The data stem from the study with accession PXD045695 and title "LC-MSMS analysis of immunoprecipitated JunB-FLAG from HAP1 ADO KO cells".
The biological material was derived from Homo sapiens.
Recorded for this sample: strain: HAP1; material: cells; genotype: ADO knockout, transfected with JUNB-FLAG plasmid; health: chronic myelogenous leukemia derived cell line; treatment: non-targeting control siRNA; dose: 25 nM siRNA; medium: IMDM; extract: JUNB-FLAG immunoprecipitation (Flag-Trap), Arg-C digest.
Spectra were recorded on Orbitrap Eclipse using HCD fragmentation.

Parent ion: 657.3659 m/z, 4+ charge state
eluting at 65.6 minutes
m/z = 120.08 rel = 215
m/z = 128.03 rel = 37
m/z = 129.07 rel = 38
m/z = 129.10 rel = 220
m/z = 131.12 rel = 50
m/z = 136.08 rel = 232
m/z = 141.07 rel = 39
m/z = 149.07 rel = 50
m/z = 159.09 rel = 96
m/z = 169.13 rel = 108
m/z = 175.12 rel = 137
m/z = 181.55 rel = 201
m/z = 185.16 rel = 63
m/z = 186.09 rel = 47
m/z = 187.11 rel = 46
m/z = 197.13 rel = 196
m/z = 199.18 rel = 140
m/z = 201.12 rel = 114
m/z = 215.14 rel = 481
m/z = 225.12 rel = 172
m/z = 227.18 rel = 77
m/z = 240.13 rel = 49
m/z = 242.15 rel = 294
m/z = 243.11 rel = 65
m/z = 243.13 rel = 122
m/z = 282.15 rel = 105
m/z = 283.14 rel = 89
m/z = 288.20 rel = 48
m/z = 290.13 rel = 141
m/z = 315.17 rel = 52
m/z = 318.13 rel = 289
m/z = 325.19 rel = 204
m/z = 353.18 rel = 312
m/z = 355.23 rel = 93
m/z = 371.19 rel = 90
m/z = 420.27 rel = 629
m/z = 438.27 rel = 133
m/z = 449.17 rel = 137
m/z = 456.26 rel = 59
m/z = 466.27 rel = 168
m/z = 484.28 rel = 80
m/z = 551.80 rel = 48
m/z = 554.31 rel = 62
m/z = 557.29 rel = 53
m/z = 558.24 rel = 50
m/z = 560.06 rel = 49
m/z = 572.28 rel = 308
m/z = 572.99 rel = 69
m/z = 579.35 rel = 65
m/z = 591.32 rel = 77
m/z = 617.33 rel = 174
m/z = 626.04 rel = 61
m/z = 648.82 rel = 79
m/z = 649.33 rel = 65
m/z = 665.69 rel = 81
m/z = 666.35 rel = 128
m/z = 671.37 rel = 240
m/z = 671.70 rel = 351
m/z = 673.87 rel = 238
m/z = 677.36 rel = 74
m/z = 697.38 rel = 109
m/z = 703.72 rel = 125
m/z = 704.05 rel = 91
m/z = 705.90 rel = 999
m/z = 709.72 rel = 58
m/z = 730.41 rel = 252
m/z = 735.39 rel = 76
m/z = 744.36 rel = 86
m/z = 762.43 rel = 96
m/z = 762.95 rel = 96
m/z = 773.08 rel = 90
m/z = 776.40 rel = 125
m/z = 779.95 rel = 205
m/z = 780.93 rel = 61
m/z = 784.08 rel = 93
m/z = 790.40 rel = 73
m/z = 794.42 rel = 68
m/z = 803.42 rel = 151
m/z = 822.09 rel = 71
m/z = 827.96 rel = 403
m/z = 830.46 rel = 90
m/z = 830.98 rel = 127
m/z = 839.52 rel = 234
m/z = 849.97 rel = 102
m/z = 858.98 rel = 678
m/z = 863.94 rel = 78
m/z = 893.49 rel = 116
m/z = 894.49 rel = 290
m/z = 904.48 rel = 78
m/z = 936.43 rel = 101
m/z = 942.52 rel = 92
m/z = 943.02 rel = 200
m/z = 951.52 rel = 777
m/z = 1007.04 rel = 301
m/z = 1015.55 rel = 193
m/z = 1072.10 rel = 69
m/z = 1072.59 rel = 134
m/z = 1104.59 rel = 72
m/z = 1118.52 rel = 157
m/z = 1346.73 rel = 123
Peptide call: EIGAILQNAGTVILELSKEKTNER
Certainty: firm, 99%
Modified residues: none
Calculated monoisotopic mass: 2625.4337 Da
Precursor mass error: +0.3 ppm
Explained intensity: 43%
Fragment assignments:
m/z 175.12: y1
m/z 215.14: a2
m/z 225.12: b2-H2O
m/z 242.15: IGA internal
m/z 243.11: NAG internal
m/z 243.13: b2
m/z 282.15: b3-H2O
m/z 315.17: y5-H2O++
m/z 353.18: b4-H2O
m/z 355.23: ILQ internal
m/z 371.19: b4
m/z 466.27: b5-H2O
m/z 484.28: b5
m/z 572.99: y15+++
m/z 579.35: b6-H2O
m/z 617.33: y10++
m/z 673.87: y11++
m/z 677.36: y18+++
m/z 730.41: y12++
m/z 776.40: y6
m/z 779.95: y13++
m/z 830.46: y14++
m/z 849.97: y15-H2O++
m/z 858.98: y15++
m/z 893.49: b9-NH3
m/z 894.49: y16++
m/z 904.48: y7
m/z 942.52: y17-H2O++
m/z 943.02: y17-NH3++
m/z 951.52: y17++
m/z 1007.04: y18-NH3++
m/z 1015.55: y18++
m/z 1072.10: y19++
m/z 1072.59: y19++ 13C
m/z 1104.59: y9
m/z 1346.73: y11